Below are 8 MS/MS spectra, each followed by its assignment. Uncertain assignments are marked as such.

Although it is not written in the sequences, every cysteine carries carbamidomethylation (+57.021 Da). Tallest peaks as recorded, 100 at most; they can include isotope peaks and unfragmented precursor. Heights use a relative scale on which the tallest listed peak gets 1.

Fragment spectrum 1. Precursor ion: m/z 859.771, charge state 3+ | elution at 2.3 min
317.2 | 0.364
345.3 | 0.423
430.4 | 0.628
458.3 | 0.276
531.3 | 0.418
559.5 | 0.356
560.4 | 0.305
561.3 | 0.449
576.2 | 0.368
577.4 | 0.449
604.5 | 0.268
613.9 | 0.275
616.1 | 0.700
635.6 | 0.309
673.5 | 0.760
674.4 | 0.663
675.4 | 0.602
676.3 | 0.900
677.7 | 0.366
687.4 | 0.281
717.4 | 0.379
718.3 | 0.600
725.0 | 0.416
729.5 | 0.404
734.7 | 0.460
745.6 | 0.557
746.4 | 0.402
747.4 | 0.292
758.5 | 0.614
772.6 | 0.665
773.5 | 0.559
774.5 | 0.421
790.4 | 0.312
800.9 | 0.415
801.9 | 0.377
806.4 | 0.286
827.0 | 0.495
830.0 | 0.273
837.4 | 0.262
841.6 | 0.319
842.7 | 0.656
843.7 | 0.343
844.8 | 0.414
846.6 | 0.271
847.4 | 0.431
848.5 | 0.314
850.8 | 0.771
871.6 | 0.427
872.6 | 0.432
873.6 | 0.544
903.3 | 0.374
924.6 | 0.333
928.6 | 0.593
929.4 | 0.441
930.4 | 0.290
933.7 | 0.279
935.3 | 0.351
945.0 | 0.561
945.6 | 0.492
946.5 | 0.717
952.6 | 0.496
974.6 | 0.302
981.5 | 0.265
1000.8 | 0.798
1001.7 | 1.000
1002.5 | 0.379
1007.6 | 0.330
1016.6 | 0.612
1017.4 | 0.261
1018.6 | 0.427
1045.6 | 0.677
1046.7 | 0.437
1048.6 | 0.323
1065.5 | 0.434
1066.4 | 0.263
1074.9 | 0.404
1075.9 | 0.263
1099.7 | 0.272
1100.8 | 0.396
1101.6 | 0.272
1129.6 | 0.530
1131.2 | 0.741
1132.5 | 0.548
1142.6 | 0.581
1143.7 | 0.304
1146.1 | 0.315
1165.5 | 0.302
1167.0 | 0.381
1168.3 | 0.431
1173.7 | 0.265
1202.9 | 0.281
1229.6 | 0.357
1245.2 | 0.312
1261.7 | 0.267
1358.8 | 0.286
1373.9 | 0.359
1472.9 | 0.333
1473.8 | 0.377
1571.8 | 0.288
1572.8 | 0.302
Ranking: {"DM[Oxidation]ALEDVLIITGELDENLFLAAR": "98%"}
Monoisotopic mass: 2576.3044 Da
Explained intensity: 17%
Order taken from the database: D1-E5, D6-V7, G12-L14, E16-L18, A22-R23
Ions assigned: 317.2 [y_3], 430.4 [y_4], 577.4 [y_5], 933.7 [y_8], 1048.6 [y_9], 725.0 [y_13++], 576.2 [b_5], 790.4 [b_7], 903.3 [b_8], 1016.6 [b_9], 1129.6 [b_10], 616.1 [b_11++], 1074.9 [b_19++], 1131.2 [b_20++], 1167.0 [b_21++], 1101.6 [a_10], 1017.4 [b_9 13C]

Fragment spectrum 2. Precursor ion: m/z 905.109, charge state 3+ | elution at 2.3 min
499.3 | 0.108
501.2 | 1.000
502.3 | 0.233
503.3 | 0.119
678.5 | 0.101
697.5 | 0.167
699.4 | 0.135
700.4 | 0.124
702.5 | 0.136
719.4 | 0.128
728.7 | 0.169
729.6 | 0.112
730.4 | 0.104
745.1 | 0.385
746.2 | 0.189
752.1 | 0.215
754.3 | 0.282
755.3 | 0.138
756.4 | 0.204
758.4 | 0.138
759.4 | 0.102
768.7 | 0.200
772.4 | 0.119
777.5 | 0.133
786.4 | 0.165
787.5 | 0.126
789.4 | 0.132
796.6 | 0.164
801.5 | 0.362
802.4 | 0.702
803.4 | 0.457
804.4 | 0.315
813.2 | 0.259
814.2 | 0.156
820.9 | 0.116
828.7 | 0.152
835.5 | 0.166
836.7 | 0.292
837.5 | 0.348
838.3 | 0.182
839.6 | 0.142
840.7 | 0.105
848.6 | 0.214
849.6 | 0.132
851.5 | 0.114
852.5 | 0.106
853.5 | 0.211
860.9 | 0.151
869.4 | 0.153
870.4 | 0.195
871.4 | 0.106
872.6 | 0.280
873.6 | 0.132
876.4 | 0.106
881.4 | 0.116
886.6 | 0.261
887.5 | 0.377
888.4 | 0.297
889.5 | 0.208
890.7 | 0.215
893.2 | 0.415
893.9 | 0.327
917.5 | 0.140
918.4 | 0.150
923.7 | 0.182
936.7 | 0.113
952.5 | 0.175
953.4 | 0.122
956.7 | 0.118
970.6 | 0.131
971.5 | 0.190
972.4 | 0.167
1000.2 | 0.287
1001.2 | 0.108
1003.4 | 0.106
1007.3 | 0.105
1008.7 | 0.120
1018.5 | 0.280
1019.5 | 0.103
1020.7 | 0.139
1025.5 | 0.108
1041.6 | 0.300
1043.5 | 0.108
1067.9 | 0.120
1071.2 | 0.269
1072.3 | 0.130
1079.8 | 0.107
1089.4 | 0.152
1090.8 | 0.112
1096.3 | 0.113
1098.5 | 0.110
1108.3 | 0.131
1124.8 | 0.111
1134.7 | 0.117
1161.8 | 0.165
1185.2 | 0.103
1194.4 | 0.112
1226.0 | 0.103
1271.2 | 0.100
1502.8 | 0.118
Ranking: unidentified

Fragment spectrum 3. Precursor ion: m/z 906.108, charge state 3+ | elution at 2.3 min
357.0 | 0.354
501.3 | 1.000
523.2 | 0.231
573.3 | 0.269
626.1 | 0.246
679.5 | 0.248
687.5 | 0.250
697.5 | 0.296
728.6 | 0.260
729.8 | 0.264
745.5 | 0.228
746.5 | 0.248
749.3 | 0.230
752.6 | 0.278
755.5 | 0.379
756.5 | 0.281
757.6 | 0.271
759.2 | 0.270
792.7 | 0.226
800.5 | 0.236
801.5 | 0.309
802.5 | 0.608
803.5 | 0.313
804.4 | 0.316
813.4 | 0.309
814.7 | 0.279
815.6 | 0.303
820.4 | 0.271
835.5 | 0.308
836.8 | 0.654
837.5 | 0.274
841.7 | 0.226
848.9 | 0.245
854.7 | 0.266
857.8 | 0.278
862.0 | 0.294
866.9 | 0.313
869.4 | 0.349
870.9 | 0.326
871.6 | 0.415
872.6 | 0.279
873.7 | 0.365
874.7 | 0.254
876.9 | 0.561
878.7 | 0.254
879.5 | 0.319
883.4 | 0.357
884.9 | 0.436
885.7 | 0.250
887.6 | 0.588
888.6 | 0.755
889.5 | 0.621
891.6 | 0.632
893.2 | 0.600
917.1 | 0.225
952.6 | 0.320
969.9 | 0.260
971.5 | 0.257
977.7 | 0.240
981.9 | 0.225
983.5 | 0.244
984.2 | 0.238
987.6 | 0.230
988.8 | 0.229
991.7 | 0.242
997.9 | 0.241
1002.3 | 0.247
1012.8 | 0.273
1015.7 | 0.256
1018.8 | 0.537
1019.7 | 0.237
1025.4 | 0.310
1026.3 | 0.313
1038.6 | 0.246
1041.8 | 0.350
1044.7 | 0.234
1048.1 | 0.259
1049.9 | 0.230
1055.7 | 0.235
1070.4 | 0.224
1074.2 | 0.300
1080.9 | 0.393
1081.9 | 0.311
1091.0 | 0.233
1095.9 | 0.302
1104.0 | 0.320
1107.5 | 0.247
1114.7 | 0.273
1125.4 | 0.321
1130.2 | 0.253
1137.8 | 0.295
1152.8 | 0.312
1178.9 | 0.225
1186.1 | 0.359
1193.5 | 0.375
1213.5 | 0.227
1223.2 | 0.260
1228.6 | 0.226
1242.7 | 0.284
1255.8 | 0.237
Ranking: no reliable match

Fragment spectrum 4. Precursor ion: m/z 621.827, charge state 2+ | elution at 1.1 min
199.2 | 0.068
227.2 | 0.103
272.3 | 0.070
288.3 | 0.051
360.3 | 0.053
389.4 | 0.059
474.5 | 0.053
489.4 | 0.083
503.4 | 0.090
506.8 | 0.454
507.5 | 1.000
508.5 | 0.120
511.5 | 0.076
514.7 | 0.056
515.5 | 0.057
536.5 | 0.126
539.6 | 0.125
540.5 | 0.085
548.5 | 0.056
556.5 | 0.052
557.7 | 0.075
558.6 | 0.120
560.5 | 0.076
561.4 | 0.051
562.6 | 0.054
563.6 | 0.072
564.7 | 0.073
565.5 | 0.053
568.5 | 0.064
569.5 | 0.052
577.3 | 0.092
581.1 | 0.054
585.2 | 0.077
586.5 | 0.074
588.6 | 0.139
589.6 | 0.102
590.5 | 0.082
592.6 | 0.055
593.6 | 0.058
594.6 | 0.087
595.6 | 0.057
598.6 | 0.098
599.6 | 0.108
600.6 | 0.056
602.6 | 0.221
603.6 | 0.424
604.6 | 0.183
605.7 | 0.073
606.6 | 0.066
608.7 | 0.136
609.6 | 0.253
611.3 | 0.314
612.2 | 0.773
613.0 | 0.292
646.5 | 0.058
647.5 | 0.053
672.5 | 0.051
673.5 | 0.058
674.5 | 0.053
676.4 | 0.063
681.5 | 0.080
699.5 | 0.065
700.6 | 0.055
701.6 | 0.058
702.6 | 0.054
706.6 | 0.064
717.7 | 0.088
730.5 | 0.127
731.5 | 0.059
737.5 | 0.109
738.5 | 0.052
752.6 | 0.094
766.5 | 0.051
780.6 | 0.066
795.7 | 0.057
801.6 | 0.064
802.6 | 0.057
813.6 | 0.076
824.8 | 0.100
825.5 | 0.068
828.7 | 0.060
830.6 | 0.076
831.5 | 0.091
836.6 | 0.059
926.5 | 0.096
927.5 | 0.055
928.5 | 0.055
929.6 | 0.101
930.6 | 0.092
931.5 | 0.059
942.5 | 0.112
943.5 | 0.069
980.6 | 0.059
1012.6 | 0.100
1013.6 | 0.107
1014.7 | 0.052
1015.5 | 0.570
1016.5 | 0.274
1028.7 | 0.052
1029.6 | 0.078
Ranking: not identified

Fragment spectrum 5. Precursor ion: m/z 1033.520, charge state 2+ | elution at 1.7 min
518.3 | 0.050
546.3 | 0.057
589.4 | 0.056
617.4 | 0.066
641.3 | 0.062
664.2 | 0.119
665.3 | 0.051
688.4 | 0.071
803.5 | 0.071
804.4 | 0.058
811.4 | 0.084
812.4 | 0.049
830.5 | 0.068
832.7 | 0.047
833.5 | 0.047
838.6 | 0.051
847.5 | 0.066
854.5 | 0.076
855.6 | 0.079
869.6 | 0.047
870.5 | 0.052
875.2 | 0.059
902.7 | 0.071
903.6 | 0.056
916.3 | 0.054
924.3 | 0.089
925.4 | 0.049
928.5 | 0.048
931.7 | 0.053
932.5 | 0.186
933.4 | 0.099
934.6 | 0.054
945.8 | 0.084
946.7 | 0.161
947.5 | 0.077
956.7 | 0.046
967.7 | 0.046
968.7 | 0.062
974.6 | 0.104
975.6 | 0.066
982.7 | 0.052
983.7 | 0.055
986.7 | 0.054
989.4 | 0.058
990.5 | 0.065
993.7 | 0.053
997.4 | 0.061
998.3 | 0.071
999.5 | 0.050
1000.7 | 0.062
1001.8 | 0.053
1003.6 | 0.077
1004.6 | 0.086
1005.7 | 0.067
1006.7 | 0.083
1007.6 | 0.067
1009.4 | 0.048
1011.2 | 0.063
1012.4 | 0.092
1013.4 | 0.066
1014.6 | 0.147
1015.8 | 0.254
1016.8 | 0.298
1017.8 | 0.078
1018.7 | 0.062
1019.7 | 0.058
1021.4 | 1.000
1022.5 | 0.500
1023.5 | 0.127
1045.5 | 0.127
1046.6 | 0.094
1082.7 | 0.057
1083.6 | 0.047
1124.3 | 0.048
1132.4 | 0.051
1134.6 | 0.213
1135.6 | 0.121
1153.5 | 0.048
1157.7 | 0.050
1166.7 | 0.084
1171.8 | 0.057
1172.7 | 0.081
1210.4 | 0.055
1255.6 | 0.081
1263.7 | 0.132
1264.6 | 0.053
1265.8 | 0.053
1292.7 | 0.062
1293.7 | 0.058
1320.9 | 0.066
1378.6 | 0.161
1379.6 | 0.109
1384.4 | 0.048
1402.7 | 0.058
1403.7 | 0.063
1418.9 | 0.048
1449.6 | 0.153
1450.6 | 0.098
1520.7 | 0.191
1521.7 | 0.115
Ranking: unidentified

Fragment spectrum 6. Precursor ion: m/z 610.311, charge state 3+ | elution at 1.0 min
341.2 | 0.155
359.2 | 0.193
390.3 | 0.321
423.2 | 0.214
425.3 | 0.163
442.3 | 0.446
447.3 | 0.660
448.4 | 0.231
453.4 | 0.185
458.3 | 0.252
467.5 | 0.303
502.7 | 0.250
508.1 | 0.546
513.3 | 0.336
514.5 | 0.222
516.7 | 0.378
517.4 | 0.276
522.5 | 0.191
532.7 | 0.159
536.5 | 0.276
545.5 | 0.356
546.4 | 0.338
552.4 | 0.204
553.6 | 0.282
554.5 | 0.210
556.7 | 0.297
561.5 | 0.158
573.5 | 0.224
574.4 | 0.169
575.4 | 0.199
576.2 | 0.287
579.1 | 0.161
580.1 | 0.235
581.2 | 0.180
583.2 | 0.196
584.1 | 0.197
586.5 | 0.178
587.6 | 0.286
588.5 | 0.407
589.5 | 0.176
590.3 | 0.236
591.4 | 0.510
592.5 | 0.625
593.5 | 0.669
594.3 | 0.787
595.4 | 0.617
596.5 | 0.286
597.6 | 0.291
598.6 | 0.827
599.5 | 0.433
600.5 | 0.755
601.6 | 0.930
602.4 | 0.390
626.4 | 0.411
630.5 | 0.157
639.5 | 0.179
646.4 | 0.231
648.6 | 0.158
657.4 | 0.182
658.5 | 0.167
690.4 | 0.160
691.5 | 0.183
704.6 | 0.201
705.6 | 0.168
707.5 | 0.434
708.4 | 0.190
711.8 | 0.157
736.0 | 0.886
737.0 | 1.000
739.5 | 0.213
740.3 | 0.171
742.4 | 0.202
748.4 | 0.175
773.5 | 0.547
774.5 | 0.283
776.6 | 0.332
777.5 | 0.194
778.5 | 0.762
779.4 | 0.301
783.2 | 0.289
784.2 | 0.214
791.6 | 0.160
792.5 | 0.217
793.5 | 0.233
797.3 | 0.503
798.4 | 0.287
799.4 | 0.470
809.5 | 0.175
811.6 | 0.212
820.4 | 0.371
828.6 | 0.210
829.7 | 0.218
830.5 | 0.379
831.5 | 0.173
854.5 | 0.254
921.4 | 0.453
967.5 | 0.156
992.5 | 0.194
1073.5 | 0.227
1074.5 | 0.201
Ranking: unidentified

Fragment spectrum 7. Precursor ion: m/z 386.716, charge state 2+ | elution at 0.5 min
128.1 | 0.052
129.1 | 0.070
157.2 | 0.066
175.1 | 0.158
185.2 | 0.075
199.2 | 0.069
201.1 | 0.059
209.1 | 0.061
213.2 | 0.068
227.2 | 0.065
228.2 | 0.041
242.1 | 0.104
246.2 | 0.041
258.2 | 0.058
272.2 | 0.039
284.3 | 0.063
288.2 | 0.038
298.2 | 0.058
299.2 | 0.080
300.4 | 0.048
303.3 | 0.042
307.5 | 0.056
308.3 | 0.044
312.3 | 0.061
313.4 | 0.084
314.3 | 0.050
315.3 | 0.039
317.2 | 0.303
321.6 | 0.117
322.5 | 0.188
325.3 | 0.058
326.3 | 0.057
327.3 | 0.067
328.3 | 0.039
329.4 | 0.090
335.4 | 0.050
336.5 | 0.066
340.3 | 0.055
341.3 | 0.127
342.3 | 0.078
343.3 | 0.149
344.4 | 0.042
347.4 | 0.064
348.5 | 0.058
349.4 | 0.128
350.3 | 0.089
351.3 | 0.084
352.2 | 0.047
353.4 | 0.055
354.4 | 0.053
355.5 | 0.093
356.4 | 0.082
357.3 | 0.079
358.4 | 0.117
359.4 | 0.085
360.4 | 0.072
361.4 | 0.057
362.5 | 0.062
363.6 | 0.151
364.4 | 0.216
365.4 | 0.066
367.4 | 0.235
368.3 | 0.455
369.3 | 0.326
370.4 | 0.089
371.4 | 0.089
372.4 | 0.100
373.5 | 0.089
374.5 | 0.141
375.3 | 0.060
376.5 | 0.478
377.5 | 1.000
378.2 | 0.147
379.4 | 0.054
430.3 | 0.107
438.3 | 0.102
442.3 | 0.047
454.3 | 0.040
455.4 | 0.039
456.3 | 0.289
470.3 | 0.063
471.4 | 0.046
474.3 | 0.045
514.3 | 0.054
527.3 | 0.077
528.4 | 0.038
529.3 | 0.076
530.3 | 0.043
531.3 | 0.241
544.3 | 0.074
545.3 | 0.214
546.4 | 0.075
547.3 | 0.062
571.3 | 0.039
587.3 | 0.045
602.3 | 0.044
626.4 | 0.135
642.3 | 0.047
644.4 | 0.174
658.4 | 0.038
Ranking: {"NIDLAAR": "85%", "something unlisted": "15%"}
Monoisotopic mass: 771.4239 Da
Explained intensity: 25%
Order taken from the database: none
Ions assigned: 175.1 [y_1], 246.2 [y_2], 317.2 [y_3], 430.3 [y_4], 545.3 [y_5], 658.4 [y_6], 343.3 [b_3], 456.3 [b_4], 157.2 [y_1-H2O], 299.2 [y_3-H2O], 438.3 [b_4-H2O], 377.5 [parent-H2O++], 546.4 [y_5 13C]

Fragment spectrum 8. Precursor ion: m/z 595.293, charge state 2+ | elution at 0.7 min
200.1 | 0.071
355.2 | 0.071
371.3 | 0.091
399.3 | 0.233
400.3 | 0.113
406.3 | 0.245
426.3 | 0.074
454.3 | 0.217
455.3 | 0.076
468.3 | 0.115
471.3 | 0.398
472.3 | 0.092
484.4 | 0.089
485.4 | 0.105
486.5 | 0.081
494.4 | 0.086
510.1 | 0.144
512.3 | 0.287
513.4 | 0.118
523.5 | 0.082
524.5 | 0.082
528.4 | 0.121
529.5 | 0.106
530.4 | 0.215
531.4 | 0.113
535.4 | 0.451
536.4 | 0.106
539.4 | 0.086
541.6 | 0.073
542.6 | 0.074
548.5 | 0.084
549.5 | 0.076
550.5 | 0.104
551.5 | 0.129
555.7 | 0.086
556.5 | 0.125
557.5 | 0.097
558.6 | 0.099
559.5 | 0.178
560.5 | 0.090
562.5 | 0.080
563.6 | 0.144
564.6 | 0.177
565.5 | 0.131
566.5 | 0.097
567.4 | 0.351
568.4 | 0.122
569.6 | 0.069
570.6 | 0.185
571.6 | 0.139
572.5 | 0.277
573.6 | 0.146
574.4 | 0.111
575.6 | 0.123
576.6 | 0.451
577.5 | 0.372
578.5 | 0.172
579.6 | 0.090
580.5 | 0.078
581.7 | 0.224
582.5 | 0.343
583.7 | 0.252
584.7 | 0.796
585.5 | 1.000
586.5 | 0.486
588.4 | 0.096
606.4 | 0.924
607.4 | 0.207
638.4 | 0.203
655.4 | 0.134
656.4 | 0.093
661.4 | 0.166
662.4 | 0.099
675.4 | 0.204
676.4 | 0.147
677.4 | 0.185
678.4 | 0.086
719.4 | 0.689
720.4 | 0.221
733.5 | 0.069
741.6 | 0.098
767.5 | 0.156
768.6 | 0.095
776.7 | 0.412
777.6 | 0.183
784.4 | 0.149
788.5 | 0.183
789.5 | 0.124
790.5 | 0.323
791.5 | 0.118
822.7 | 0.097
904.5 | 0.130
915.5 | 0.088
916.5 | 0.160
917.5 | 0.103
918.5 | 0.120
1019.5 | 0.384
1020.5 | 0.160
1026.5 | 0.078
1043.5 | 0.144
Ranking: {"AVDNAIAEMQK": "95%"}
Monoisotopic mass: 1188.5809 Da
Explained intensity: 32%
Order taken from the database: A1-V2
Ions assigned: 406.3 [y_3], 535.4 [y_4], 606.4 [y_5], 719.4 [y_6], 790.5 [y_7], 904.5 [y_8], 1019.5 [y_9], 400.3 [b_4], 471.3 [b_5], 655.4 [b_7], 784.4 [b_8], 915.5 [b_9], 1043.5 [b_10], 454.3 [b_5-NH3], 638.4 [b_7-NH3], 767.5 [b_8-NH3], 1026.5 [b_10-NH3], 455.3 [b_5-NH3 13C], 472.3 [b_5 13C], 536.4 [y_4 13C], 607.4 [y_5 13C], 720.4 [y_6 13C], 768.6 [b_8-NH3 13C], 791.5 [y_7 13C], 1020.5 [y_9 13C]

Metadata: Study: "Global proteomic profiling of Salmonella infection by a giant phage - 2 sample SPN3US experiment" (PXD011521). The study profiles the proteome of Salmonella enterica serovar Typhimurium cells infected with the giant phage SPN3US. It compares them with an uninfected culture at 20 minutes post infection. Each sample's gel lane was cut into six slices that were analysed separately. Protease for the digest: trypsin. Mass spectrometer: LTQ Orbitrap Velos. Fragment masses are of low resolution, good to about 0.5 m/z.